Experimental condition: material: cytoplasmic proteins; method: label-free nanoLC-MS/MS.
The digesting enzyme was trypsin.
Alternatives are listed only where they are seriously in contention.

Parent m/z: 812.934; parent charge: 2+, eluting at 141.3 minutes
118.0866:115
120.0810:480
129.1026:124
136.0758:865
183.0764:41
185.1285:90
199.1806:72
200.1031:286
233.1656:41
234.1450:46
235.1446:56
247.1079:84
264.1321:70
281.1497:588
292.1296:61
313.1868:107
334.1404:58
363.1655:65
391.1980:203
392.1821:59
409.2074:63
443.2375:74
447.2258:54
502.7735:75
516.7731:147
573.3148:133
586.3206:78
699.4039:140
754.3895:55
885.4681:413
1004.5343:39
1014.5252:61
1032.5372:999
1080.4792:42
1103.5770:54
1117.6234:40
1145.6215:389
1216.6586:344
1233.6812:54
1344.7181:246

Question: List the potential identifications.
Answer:
  KSIEQIDAFLAQYV (confidence 0.99)

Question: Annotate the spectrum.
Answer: [(118.0866, "y1"), (120.0810, "imm. F"), (136.0758, "imm. Y"), (185.1285, "internal LA"), (200.1031, "internal AQ"), (264.1321, "internal QY-CO"), (281.1497, "y2"), (292.1296, "internal QY"), (313.1868, "internal LAQ"), (334.1404, "internal DAF"), (363.1655, "internal AQY"), (391.1980, "y3-H2O"), (392.1821, "y3-NH3"), (409.2074, "y3"), (443.2375, "b8 2+"), (447.2258, "internal IDAF"), (516.7731, "b9 2+"), (573.3148, "b10 2+"), (586.3206, "b5"), (699.4039, "b6"), (754.3895, "b13 2+"), (885.4681, "b8"), (1014.5252, "b9-H2O"), (1032.5372, "b9"), (1117.6234, "a10"), (1145.6215, "b10"), (1216.6586, "b11"), (1344.7181, "b12")]